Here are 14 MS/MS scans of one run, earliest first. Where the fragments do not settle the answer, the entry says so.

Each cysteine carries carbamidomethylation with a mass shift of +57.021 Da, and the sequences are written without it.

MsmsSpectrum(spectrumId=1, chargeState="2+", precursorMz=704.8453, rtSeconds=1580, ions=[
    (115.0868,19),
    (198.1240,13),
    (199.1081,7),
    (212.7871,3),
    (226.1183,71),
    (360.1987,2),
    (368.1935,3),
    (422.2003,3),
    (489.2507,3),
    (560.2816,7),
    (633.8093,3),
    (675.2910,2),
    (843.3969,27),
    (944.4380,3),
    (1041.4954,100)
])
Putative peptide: AAPQPTPADAEGAGR (99%)
Backbone bonds with an ion: 6 of 14; Order not shown by the fragments: P3-Q4, P7-D9, A10-E11, G12-R15
Marked peaks: {"a2": 115.0868, "int(PQ-CO)": 198.1240, "int(PT)": 199.1081, "int(PQ)": 226.1183, "y4": 360.1987, "b4": 368.1935, "y9++": 422.2003, "y6": 560.2816, "y13++": 633.8093, "y9": 843.3969, "y10": 944.4380, "y11": 1041.4954}

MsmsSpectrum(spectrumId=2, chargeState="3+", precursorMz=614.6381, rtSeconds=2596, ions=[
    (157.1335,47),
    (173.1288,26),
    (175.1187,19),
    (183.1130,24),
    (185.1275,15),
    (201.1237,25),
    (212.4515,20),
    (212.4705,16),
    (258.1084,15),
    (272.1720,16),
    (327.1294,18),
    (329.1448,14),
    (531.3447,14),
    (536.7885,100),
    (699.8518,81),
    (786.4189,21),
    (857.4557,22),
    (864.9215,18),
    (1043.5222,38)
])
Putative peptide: ISENPNDPEVTDRLSR (90%)
Backbone bonds with an ion: 6 of 15; Order not shown by the fragments: E3-N4, P5-D7, P8-D12, R13-S15
Marked peaks: {"a2": 173.1288, "y1": 175.1187, "b2-H2O": 183.1130, "b2": 201.1237, "int(PND)": 327.1294, "y4": 531.3447, "y9++": 536.7885, "y12++": 699.8518, "y15++": 864.9215}

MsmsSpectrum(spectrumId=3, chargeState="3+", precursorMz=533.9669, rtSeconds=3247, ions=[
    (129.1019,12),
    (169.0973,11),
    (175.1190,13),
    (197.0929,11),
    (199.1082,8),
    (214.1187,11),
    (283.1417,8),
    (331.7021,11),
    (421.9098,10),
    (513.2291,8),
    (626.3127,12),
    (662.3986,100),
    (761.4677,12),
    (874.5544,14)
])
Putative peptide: VNPTQDALVPVYKR (90%)
Backbone bonds with an ion: 5 of 13; Order not shown by the fragments: V1-N2, P3-A7, P10-K13
Marked peaks: {"y1": 175.1190, "b2-NH3": 197.0929, "int(PT)": 199.1082, "b2": 214.1187, "y5++": 331.7021, "int(PTQDA)": 513.2291, "int(PTQDAL)": 626.3127, "y5": 662.3986, "y6": 761.4677, "y7": 874.5544}

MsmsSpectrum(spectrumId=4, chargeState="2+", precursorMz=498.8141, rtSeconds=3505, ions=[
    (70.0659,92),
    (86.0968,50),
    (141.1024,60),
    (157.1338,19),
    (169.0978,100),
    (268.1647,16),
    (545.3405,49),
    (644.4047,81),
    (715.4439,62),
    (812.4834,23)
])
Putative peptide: LAPAVLTGVR (90%)
Backbone bonds with an ion: 4 of 9; Order not shown by the fragments: L1-A2, L6-R10
Marked peaks: {"immonium P": 70.0659, "immonium L/I": 86.0968, "int(AP-CO)": 141.1024, "a2": 157.1338, "int(AP)": 169.0978, "int(PAV)": 268.1647, "y5": 545.3405, "y6": 644.4047, "y7": 715.4439, "y8": 812.4834}

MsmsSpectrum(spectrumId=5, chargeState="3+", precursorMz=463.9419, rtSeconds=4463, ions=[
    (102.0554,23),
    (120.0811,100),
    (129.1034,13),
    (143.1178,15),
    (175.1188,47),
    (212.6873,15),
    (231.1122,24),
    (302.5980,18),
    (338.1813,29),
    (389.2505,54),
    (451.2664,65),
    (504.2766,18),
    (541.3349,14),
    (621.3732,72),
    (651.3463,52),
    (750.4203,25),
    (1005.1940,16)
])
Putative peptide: AKEVLVEGLLYR (99%)
Backbone bonds with an ion: 6 of 11; Order not shown by the fragments: A1-L5, G8-L9
Marked peaks: {"immonium E": 102.0554, "y1": 175.1188, "y2": 338.1813, "y3": 451.2664, "b5": 541.3349, "y5": 621.3732, "y6": 750.4203}

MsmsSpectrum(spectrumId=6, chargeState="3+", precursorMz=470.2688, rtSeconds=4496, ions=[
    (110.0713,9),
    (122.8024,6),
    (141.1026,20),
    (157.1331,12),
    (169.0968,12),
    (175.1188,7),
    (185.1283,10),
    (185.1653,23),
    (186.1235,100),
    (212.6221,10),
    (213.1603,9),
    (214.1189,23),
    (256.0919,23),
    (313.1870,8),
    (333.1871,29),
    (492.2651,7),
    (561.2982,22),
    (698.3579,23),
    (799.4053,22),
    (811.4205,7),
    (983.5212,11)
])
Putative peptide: NVVLALTHLDGTR (99%)
Backbone bonds with an ion: 8 of 12; Order not shown by the fragments: N1-V2, A5-L6, L9-D10, G11-T12
Marked peaks: {"immonium H": 110.0713, "int(LA-CO)": 157.1331, "y1": 175.1188, "int(LA)": 185.1283, "int(VL-CO)": 185.1653, "a2": 186.1235, "int(VL)": 213.1603, "b2": 214.1189, "b3": 313.1870, "y3": 333.1871, "y9++": 492.2651, "y5": 561.2982, "y6": 698.3579, "y7": 799.4053, "y9": 983.5212}

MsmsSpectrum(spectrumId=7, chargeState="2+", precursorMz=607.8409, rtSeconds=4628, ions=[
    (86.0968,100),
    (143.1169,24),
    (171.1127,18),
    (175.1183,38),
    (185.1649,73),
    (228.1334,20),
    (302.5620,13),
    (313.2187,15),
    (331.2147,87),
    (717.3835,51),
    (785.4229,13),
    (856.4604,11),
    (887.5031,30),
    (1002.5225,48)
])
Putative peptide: LVDGLSAIDGVR (90%)
Backbone bonds with an ion: 5 of 11; Order not shown by the fragments: L1-V2, G4-L5, S6-D9, G10-V11
Marked peaks: {"immonium L/I": 86.0968, "int(GL-CO)": 143.1169, "int(GL)": 171.1127, "y1": 175.1183, "a2": 185.1649, "y3": 331.2147, "y7": 717.3835, "y9": 887.5031, "y10": 1002.5225}

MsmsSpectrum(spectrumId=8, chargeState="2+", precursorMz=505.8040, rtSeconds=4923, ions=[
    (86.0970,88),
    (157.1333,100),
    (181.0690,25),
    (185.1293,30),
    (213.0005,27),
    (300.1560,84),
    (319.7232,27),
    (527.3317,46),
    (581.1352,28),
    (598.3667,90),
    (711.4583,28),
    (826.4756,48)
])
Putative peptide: ALDLAAALPR (75%); alternatively ALDIAAAIPR (15%)
Marked peaks under the best match: {"immonium L/I": 86.0970, "a2": 157.1333, "b2": 185.1293, "b3": 300.1560, "y5": 527.3317, "y6": 598.3667, "y7": 711.4583, "y8": 826.4756}

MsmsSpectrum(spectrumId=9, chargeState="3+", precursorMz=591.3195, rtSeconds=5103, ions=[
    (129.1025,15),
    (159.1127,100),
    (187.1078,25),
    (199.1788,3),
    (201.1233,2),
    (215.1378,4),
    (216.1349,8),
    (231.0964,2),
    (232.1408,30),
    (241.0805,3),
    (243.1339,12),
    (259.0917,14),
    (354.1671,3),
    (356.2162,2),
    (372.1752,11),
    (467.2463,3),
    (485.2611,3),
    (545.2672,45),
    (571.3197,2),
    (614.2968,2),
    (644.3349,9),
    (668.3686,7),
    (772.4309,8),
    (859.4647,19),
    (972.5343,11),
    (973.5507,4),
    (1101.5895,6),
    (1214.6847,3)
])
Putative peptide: SVEELLEISKVPTDGR (99%)
Backbone bonds with an ion: 8 of 15; Order not shown by the fragments: S1-V2, E3-L5, E7-I8, P12-D14, G15-R16
Marked peaks: {"a2": 159.1127, "b2": 187.1078, "int(IS)": 201.1233, "int(EL-CO)": 215.1378, "int(SK)": 216.1349, "int(EE-CO)": 231.0964, "y2": 232.1408, "int(EE-H2O)": 241.0805, "int(EL)": 243.1339, "int(EE)": 259.0917, "int(EEL-H2O)": 354.1671, "int(ELL)": 356.2162, "int(EEL)": 372.1752, "int(EELL)": 485.2611, "y5": 545.2672, "y6": 644.3349, "y7": 772.4309, "y8": 859.4647, "y10": 1101.5895, "y11": 1214.6847}

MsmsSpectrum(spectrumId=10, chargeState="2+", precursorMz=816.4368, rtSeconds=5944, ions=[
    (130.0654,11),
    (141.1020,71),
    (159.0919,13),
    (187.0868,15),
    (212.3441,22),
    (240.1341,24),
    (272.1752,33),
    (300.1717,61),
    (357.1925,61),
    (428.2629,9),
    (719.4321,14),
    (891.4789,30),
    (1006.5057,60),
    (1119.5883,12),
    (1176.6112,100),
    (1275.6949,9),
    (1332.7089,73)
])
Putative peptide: LWGVGIDGDISTASLK (90%)
Backbone bonds with an ion: 7 of 15; Order not shown by the fragments: L1-W2, G8-D9, I10-K16
Marked peaks: {"immonium W": 159.0919, "a2": 272.1752, "b2": 300.1717, "b3": 357.1925, "y7": 719.4321, "y9": 891.4789, "y10": 1006.5057, "y11": 1119.5883, "y12": 1176.6112, "y13": 1275.6949, "y14": 1332.7089}

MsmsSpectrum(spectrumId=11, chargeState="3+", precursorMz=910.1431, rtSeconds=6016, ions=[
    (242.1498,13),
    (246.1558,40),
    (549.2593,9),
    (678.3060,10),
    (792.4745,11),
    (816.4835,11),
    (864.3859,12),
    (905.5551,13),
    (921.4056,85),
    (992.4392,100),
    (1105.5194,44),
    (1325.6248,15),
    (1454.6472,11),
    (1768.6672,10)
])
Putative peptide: LKTHIAQILQQEGYIAGWETSDAR (90%)
Backbone bonds with an ion: 11 of 23; Order not shown by the fragments: L1-Q7, L9-Q11, G13-Y14, T20-D22, A23-R24
Marked peaks: {"int(QI)": 242.1498, "y2": 246.1558, "y5": 549.2593, "y6": 678.3060, "b7": 792.4745, "y7": 864.3859, "b8": 905.5551, "y8": 921.4056, "y9": 992.4392, "y10": 1105.5194, "y12": 1325.6248, "y13": 1454.6472}

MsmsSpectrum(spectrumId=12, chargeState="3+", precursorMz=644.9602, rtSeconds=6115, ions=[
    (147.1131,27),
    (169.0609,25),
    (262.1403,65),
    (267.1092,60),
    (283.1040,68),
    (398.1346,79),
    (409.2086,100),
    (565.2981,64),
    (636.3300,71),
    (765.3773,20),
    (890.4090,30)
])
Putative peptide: EGNDLIHEMEEAGVFDK (90%)
Backbone bonds with an ion: 6 of 16; Order not shown by the fragments: E1-E10, G13-V14
Marked peaks: {"y1": 147.1131, "b2-H2O": 169.0609, "y2": 262.1403, "int(HE)": 267.1092, "b3-H2O": 283.1040, "b4-H2O": 398.1346, "y3": 409.2086, "y5": 565.2981, "y6": 636.3300, "y7": 765.3773, "b8-H2O": 890.4090}

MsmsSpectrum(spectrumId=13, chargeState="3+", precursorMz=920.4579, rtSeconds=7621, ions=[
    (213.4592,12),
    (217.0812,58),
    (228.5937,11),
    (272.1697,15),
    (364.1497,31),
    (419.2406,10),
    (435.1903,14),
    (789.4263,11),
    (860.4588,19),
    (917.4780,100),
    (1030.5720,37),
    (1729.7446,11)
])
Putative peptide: SEFAPETLTHESESALLGALQEFPR (90%)
Backbone bonds with an ion: 9 of 24; Order not shown by the fragments: S1-E2, P5-L16, L20-E22, P24-R25
Marked peaks: {"b2": 217.0812, "y2": 272.1697, "b3": 364.1497, "y3": 419.2406, "b4": 435.1903, "y6": 789.4263, "y7": 860.4588, "y8": 917.4780, "y9": 1030.5720}

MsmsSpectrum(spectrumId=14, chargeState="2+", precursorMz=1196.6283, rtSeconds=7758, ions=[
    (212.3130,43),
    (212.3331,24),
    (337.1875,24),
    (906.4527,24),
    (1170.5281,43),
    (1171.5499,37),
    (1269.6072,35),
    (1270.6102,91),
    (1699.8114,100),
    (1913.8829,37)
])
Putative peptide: LLPGVTLSENVVTYEEQIMTR (60%)
Marked peaks: {"y7": 906.4527, "y9": 1170.5281, "y10": 1269.6072}

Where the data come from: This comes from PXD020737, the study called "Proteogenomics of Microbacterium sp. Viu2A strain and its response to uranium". The sample was sourced from Microbacterium sp. The sample: strain: Viu2A. The enzyme used for digestion was trypsin. Acquisition was done on Q Exactive HF.